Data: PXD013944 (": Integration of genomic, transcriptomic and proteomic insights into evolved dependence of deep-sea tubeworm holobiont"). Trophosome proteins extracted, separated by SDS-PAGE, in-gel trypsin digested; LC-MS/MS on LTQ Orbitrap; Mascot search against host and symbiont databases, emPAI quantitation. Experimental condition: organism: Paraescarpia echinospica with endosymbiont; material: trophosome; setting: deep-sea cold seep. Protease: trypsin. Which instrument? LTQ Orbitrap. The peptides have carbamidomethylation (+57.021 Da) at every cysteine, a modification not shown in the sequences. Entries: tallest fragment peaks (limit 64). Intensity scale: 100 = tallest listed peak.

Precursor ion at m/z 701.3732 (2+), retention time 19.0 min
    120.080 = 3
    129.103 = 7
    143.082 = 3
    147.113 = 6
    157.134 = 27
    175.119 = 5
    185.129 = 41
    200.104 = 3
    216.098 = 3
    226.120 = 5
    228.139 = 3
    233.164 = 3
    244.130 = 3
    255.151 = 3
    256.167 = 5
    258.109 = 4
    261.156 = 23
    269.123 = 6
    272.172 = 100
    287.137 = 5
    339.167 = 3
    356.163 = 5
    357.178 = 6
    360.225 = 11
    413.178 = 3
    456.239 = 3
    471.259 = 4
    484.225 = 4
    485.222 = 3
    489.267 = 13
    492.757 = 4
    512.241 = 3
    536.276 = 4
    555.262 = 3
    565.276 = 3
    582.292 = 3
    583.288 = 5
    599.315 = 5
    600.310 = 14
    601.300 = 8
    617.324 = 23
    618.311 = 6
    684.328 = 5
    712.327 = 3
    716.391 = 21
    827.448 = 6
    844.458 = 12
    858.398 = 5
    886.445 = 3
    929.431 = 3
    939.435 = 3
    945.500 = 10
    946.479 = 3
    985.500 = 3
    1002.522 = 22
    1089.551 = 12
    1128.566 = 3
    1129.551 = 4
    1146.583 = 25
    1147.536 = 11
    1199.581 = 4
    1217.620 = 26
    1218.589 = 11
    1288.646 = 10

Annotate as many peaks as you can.
147.113 = y1 +K | 261.156 = y2 +N | 360.225 = y3 +V | 489.267 = y4 +E | 617.324 = y5 +Q | 716.391 = y6 +V | 844.458 = y7 +Q | 945.500 = y8 +T | 1002.522 = y9 +G | 1089.551 = y10 +S | 1146.583 = y11 +G | 1217.620 = y12 +A | 1288.646 = y13 +A | 185.129 = b2 +IA | 256.167 = b3 +A | 129.103 = y1-H2O | 244.130 = y2-NH3 | 471.259 = y4-H2O | 599.315 = y5-H2O | 985.500 = y9-NH3 | 492.757 = y9-H2O²⁺ | 536.276 = y10-H2O²⁺ | 1128.566 = y11-H2O | 1129.551 = y11-NH3 | 565.276 = y11-NH3²⁺ | 157.134 = a2 | 143.082 = internal AA | 200.104 = internal AAG | 216.098 = internal AGS | 258.109 = internal QE | 269.123 = internal GTQ-H2O | 287.137 = internal GTQ | 339.167 = internal VQE-H2O | 357.178 = internal VQE

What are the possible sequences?
IAAGSGTQVQEVNK
Confidence: 99%
Other possibilities: nothing close

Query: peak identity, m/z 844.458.
m/z: 844.458 | Ion: y7 | Description: the last 7 residues (QVQEVNK), charge 1+

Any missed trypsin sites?
Missed cleavages: none.